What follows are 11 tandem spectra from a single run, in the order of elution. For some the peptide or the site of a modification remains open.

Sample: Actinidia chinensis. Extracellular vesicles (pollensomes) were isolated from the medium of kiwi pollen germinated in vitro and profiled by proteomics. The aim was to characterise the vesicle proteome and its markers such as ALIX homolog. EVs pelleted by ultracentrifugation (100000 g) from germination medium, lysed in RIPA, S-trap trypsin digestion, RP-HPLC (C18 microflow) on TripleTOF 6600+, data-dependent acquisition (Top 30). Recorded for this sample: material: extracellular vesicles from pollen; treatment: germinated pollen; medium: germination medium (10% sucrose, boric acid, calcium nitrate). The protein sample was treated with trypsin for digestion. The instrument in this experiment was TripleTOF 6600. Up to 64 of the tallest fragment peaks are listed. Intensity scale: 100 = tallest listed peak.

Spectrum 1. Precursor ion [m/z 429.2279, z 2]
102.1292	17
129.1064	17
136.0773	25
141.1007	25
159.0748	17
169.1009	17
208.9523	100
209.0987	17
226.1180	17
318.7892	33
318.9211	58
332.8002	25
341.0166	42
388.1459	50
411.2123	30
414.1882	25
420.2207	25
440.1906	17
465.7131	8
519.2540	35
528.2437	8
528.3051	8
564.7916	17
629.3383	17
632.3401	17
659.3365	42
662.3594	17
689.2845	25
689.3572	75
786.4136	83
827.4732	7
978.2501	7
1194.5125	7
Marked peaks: y7 786.4136, y6 689.3572, y4 519.2540, a2 141.1007, parent-18^2 420.2207, b3 226.1180, y5 632.3401
Sequence: APGIEQSR (prob. 99%)

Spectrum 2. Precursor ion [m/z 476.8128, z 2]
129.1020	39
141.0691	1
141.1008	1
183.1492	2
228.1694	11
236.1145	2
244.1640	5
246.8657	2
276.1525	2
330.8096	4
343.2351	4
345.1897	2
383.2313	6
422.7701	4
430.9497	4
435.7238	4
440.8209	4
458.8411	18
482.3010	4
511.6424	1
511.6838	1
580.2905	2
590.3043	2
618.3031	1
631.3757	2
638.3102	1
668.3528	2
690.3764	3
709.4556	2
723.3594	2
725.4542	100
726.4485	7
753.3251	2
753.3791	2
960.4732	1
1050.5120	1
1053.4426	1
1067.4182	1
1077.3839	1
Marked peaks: y7 725.4542, y1-18 129.1020, b2 228.1694, y2 244.1640, y3 343.2351, b7 709.4556
Sequence: VKPATLVPK (prob. 80%)

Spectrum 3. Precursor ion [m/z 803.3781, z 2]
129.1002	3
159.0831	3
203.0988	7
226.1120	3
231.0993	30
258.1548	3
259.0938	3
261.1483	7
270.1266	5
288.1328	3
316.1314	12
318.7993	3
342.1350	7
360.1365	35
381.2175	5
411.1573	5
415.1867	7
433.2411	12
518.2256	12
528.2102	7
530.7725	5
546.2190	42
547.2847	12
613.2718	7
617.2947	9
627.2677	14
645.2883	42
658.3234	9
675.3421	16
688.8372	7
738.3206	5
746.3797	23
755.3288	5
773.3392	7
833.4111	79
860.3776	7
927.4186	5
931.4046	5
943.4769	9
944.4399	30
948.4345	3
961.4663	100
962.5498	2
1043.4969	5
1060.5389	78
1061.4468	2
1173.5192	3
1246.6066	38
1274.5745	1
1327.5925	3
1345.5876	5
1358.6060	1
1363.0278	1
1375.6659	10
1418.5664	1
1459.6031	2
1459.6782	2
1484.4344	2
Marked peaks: y9 961.4663, y8 833.4111, y10 1060.5389, b5 645.2883, b4 546.2190, y11 1246.6066, b3 360.1365, b2 231.0993, y9-17 944.4399, y7 746.3797, y6 675.3421, int. EW 316.1314, y4 433.2411, a4 518.2256, y5 547.2847, y12 1375.6659, a5 617.2947, y6-17 658.3234, b3-18 342.1350, b4-18 528.2102, a2 203.0988, b6 773.3392, b7 860.3776, y10^2 530.7725, b6-18 755.3288, b8 931.4046, b12 1345.5876, int. EE 259.0938, int. EW-28 288.1328, b10 1173.5192, b12-18 1327.5925, b11 1274.5745
Sequence: TEEWVQSAQNTANK (prob. 99%)

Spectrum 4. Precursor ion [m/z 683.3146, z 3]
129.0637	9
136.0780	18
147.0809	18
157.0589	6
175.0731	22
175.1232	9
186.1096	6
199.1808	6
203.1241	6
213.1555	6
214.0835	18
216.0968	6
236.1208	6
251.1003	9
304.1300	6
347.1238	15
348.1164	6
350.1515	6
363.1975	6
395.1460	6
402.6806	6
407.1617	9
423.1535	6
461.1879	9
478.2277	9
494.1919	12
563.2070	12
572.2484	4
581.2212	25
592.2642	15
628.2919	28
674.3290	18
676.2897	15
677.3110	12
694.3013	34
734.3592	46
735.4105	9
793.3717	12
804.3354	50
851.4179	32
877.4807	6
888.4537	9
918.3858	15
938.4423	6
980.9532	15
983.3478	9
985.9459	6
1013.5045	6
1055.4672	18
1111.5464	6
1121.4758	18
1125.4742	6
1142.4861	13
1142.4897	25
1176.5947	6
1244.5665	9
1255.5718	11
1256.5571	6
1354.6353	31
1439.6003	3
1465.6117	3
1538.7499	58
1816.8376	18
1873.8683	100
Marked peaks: y17 1873.8683, y14 1538.7499, y7 804.3354, y13^2 734.3592, b7 694.3013, y15^2 851.4179, y12 1354.6353, y11^2 628.2919, b6 581.2212, b2 175.0731, Y immonium 136.0780, b3-18 214.0835, y9 1055.4672, y16 1816.8376, b4 347.1238, y18^2 980.9532, y5 592.2642, b7-18 676.2897, y8 918.3858, y10 1142.4861, b6-18 563.2070, parent-18^3 677.3110, b8 793.3717, y11 1255.5718, y4 478.2277, b9-18 888.4537, b12 1244.5665, b2-18 157.0589, y3 363.1975, y7^2 402.6806, int. SGDY 423.1535, y10-17 1125.4742
Sequence: SSGDYAIVISHNPDNDTSR (prob. 99%)

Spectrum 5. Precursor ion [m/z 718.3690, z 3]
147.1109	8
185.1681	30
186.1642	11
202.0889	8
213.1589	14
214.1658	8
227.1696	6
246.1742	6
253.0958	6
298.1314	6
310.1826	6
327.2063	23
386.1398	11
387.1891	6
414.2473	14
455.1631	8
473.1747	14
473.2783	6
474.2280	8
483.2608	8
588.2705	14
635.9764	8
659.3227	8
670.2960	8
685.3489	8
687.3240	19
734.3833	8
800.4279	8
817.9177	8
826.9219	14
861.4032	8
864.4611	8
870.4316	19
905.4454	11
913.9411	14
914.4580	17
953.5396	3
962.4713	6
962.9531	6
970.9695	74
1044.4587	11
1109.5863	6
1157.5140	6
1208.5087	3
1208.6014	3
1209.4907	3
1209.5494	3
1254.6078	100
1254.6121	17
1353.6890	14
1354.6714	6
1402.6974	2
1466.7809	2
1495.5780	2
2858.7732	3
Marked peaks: y11 1254.6078, y18^2 970.9695, a2 185.1681, b3 327.2063, b7 687.3240, y16^2 870.4316, y17^2 913.9411, b2 213.1589, y15^2 826.9219, b13 1353.6890, y17-17^2 905.4454, y9 1044.4587, b5-18 483.2608, b7-17 670.2960, b8 800.4279, y15-18^2 817.9177, int. SGEI 387.1891, y18-17^2 962.4713, y13 1466.7809
Sequence: VINSSGEIVPLDESSSNHLR (prob. 90%)

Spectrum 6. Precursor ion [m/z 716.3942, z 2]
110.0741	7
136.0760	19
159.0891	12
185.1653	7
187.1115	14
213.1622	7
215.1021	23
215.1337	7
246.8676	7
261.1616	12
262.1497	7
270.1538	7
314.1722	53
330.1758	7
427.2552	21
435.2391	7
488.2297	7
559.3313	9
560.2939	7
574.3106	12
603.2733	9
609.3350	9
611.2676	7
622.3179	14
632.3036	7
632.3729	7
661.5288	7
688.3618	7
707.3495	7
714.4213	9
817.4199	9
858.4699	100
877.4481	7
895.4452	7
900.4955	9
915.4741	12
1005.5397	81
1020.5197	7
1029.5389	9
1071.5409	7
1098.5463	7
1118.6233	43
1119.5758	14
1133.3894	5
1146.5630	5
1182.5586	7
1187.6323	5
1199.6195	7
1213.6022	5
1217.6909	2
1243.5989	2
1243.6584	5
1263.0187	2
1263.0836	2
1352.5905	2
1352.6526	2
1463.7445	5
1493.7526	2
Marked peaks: y8 858.4699, y9 1005.5397, b3 314.1722, y10 1118.6233, b2 215.1021, b4 427.2552, int. IF 261.1616, int. VI-28 185.1653, int. VI 213.1622, y6 632.3729, y11 1217.6909
Sequence: DVVIFPETAVSVR (prob. 90%)

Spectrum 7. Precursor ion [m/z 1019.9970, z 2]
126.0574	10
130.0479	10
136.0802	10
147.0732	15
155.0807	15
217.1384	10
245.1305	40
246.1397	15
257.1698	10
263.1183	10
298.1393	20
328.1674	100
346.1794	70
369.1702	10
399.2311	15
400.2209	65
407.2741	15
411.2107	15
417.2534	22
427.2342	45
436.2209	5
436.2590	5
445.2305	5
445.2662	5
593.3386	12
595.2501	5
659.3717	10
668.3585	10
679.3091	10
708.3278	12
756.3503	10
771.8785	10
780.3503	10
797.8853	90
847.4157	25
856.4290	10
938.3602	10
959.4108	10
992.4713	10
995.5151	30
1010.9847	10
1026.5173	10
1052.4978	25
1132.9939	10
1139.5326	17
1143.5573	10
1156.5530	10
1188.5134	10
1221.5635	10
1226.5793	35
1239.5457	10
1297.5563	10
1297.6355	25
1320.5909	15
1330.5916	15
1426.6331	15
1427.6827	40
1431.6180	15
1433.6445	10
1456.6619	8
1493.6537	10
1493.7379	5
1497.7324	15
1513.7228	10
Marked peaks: b3-18 328.1674, y16^2 797.8853, b3 346.1794, b4-18 427.2342, b2 245.1305, y12 1226.5793, y13 1297.6355, y17^2 847.4157, y10 1052.4978, int. PAE 298.1393, y11 1139.5326, y14 1426.6331, y4 593.3386, a2 217.1384, parent-18^2 1010.9847
Sequence: LMTVPAEASSGGSSGNWLFK (prob. 90%)

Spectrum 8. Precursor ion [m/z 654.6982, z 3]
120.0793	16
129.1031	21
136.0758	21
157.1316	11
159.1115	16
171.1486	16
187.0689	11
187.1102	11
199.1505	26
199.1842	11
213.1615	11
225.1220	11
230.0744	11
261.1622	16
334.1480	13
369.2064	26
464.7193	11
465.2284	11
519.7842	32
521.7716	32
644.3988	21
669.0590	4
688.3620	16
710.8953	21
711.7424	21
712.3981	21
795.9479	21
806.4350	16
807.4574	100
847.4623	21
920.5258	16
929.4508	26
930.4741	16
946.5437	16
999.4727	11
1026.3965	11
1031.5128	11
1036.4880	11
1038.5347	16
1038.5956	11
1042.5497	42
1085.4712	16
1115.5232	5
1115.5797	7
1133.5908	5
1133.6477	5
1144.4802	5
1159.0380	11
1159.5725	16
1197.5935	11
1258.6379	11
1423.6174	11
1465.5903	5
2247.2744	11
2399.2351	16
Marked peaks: y7 807.4574, b10 1042.5497, b10^2 521.7716, b9 929.4508, y6 644.3988, a2 129.1031, Y immonium 136.0758, b13^2 688.3620, b9^2 465.2284
Sequence: VGGKLEDTELIYGILVDK (prob. 90%)

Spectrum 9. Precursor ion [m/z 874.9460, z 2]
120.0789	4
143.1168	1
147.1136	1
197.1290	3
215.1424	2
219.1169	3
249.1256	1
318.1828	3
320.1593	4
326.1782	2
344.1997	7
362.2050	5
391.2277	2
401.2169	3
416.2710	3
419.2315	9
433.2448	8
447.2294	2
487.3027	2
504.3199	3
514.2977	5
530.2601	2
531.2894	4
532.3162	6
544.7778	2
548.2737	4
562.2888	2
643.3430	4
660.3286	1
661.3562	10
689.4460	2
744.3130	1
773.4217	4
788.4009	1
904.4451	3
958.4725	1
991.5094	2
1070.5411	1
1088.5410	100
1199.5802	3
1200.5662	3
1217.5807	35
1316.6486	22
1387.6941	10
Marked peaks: y10 1088.5410, y11 1217.5807, y12 1316.6486, y13 1387.6941, b6 661.3562, int. TFAV 419.2315, b4 433.2448, b3-18 344.1997, b5 532.3162, b5-18 514.2977, b3 362.2050, int. TFA 320.1593, b6-18 643.3430, y7 773.4217, F immonium 120.0789, y5 531.2894, y11-18 1199.5802, y11-17 1200.5662, b2-18 197.1290, a5 504.3199, y8 904.4451, int. FAV 318.1828, b2 215.1424, y10^2 544.7778, int. TF 249.1256, y6 660.3286, b9-18 958.4725, y10-18 1070.5411
Sequence: ITFAVEPSMLEDALGR (prob. 99%)

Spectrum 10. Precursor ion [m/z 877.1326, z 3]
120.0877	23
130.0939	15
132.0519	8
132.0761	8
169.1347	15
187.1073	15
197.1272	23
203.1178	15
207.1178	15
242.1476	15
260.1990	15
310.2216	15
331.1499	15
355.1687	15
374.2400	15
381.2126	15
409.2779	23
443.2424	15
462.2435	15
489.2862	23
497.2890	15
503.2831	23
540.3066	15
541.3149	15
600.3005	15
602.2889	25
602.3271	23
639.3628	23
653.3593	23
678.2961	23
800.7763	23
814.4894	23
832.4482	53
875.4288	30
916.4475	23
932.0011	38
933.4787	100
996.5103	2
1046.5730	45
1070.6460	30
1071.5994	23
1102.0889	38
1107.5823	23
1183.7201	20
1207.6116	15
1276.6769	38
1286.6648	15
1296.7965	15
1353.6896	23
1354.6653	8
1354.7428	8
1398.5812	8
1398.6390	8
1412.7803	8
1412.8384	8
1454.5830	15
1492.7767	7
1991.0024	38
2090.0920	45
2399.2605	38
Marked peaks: y8 933.4787, y7 832.4482, y9 1046.5730, y18 2090.0920, y17 1991.0024, y16^2 932.0011, y19^2 1102.0889, y11 1276.6769, y21 2399.2605, int. PV 197.1272, int. PVLV 409.2779, y4 503.2831, b6 639.3628, y8-17 916.4475, int. PV-28 169.1347, y2 260.1990, y3 374.2400, b5 540.3066
Sequence: ETPVLVQDTEKIETLTTEVENLK (prob. 99%)

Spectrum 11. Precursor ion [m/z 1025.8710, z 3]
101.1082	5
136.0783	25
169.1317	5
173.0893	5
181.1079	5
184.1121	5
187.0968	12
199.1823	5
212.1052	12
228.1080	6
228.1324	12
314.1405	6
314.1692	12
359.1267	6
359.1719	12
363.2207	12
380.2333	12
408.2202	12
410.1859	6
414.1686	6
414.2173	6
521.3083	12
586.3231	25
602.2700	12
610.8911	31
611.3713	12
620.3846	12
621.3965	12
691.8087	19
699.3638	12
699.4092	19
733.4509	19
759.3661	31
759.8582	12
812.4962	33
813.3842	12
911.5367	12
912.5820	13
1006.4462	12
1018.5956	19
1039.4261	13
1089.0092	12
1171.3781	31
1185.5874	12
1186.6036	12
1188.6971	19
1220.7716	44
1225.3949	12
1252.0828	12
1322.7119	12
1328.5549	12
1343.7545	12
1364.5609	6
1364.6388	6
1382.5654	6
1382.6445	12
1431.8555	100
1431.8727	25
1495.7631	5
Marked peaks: y13 1431.8555, y11 1220.7716, y7 812.4962, y11^2 610.8911, Y immonium 136.0783, y5 586.3231, y6 699.4092, int. PNPVL 521.3083, int. PNPVLV 620.3846, b12 1382.6445, b3 359.1267, b7-17^2 410.1859, b12-18 1364.6388, K immonium 101.1082
Sequence: ENDLNIHGLFNDYVPNPVLVIIDVQPK (prob. 90%)